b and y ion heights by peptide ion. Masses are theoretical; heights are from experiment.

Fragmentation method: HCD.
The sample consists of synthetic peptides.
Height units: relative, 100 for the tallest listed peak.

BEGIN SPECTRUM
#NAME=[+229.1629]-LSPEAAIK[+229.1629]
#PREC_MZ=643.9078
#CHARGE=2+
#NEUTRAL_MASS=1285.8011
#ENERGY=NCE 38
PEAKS
343.254 [99][b(1)] 376.276 [84][y(1)] 429.268 [7][y(6) 2+] 430.286 [100][b(2)]
472.784 [2][y(7) 2+] 489.360 [39][y(2)] 560.397 [31][y(3)] 631.434 [37][y(4)]
656.382 [24][b(4)] 727.419 [22][b(5)] 760.477 [8][y(5)] 798.456 [32][b(6)]
857.529 [75][y(6)] 911.540 [17][b(7)] 944.561 [49][y(7)]
END SPECTRUM

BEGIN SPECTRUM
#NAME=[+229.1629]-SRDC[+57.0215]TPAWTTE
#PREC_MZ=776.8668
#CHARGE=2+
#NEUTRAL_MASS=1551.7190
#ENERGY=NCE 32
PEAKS
148.060 [11][y(1)] 249.108 [46][y(2)] 317.202 [2][b(1)] 350.156 [14][y(3)]
425.208 [8][b(5) 2+] 473.303 [3][b(2)] 473.734 [4][b(6) 2+] 509.253 [51][b(7) 2+]
536.235 [7][y(4)] 602.293 [100][b(8) 2+] 652.816 [97][b(9) 2+] 703.340 [50][b(10) 2+]
704.325 [16][y(6)] 748.361 [3][b(4)] 805.373 [7][y(7)] 849.409 [16][b(5)]
965.403 [2][y(8)] 1017.498 [34][b(7)] 1203.578 [19][b(8)] 1304.625 [7][b(9)]
1405.673 [1][b(10)]
END SPECTRUM

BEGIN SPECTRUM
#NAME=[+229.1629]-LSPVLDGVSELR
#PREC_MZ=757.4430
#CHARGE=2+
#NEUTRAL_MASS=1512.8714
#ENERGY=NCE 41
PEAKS
175.119 [38][y(1)] 288.203 [44][y(2)] 343.254 [46][b(1)] 417.246 [3][y(3)]
430.286 [34][b(2)] 504.278 [4][y(4)] 527.339 [2][b(3)] 603.346 [2][y(5)]
626.407 [24][b(4)] 660.367 [100][y(6)] 739.492 [9][b(5)] 775.394 [8][y(7)]
854.518 [22][b(6)] 888.479 [8][y(8)] 911.540 [19][b(7)] 987.547 [3][y(9)]
1010.608 [4][b(8)] 1084.600 [25][y(10)] 1097.640 [3][b(9)] 1171.632 [19][y(11)]
1226.683 [3][b(10)]
END SPECTRUM

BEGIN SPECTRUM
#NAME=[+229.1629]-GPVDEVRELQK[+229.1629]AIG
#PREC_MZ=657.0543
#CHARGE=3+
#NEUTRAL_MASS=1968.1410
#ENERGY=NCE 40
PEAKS
189.123 [2][y(2)] 287.192 [28][b(1)] 384.244 [2][b(2)] 483.313 [18][b(3)]
491.780 [15][b(7) 2+] 556.301 [5][b(8) 2+] 572.356 [3][y(8) 2+] 598.340 [100][b(4)]
612.843 [2][b(9) 2+] 617.418 [20][y(4)] 621.890 [80][y(9) 2+] 676.872 [6][b(10) 2+]
686.411 [53][y(10) 2+] 727.382 [64][b(5)] 743.925 [3][y(11) 2+] 745.477 [14][y(5)]
793.459 [2][y(12) 2+] 826.451 [12][b(6)] 841.986 [16][y(13) 2+] 855.501 [5][b(11) 2+]
858.561 [12][y(6)] 987.604 [11][y(7)] 1352.737 [2][b(10)]
END SPECTRUM

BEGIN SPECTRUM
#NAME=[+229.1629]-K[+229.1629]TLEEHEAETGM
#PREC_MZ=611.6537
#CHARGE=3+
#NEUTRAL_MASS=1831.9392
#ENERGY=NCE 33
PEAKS
150.058 [28][y(1)] 207.080 [26][y(2)] 294.218 [3][b(1) 2+] 308.127 [19][y(3)]
344.742 [1][b(2) 2+] 401.284 [6][b(3) 2+] 437.170 [3][y(4)] 465.805 [25][b(4) 2+]
530.326 [100][b(5) 2+] 587.428 [1][b(1)] 598.856 [97][b(6) 2+] 663.377 [84][b(7) 2+]
698.895 [43][b(8) 2+] 763.417 [33][b(9) 2+] 801.560 [1][b(3)] 813.941 [3][b(10) 2+]
842.451 [4][b(11) 2+] 930.602 [3][b(4)] 1059.645 [7][b(5)]
END SPECTRUM

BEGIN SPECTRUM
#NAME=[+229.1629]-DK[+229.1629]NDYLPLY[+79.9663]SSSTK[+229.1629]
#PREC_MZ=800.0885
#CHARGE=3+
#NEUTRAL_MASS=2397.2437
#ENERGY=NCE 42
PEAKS
345.197 [4][b(1)] 376.276 [11][y(1)] 408.753 [2][b(3) 2+] 466.266 [100][b(4) 2+]
477.323 [8][y(2)] 547.798 [26][b(5) 2+] 564.355 [8][y(3)] 596.297 [3][y(8) 2+]
604.340 [13][b(6) 2+] 651.387 [10][y(4)] 652.866 [3][b(7) 2+] 702.455 [1][b(2)]
709.408 [1][b(8) 2+] 738.419 [13][y(5)] 816.498 [1][b(3)] 931.525 [16][b(4)]
981.449 [5][y(6)] 1094.588 [7][b(5)] 1191.586 [5][y(8)] 1207.672 [3][b(6)]
END SPECTRUM

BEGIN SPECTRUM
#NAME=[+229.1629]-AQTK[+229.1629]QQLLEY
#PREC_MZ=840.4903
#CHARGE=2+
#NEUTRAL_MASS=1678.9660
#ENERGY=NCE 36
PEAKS
182.081 [1][y(1)] 301.207 [11][b(1)] 429.266 [10][b(2)] 508.319 [23][b(5) 2+]
530.314 [6][b(3)] 572.348 [100][b(6) 2+] 628.890 [61][b(7) 2+] 685.432 [32][b(8) 2+]
749.953 [26][b(9) 2+] 887.571 [3][b(4)] 1015.630 [3][b(5)] 1143.689 [4][b(6)]
1150.667 [2][y(7)] 1251.715 [2][y(8)] 1256.773 [2][b(7)] 1379.773 [2][y(9)]
END SPECTRUM